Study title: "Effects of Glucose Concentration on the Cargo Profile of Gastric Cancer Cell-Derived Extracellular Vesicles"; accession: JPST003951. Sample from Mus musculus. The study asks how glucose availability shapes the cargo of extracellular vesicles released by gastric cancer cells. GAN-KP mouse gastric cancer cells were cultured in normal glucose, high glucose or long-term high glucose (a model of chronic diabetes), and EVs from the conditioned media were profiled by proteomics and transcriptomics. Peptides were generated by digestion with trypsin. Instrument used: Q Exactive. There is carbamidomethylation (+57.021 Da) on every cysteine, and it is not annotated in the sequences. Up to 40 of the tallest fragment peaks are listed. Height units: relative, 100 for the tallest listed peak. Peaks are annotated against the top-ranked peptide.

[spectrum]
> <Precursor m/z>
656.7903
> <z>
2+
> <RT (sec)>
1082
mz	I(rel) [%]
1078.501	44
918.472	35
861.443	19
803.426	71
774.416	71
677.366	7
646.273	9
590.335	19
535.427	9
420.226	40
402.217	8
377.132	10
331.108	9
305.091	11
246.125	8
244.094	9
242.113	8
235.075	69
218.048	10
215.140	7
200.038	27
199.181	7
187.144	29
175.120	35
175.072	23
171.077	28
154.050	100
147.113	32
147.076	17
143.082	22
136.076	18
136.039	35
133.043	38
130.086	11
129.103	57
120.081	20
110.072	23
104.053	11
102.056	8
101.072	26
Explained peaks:
- 147.113: y1 +K
- 420.226: y3 +CL
- 590.335: y5 +GI
- 677.366: y6 +S
- 774.416: y7 +P
- 861.443: y8 +S
- 918.472: y9 +G
- 1078.501: y10 +C
- 235.075: b2 +SM[Oxidation]
- 129.103: y1-H2O
- 130.086: y1-NH3
- 402.217: y3-H2O
- 171.077: b2-CH4SO
- 331.108: b3-CH4SO
- 242.113: internal-GSP
- 305.091: internal-CGS
- 104.053: Imm-M
- 133.043: Imm-C(cam)
ID: SM[Oxidation]CGSPSGICLK
Probability: 99%
Precursor error: +3.0 ppm
Bond coverage: 8 of 11
Observed mass: 1311.566 Da
Order not shown by the fragments: S1-M2, G8-I9, C10-L11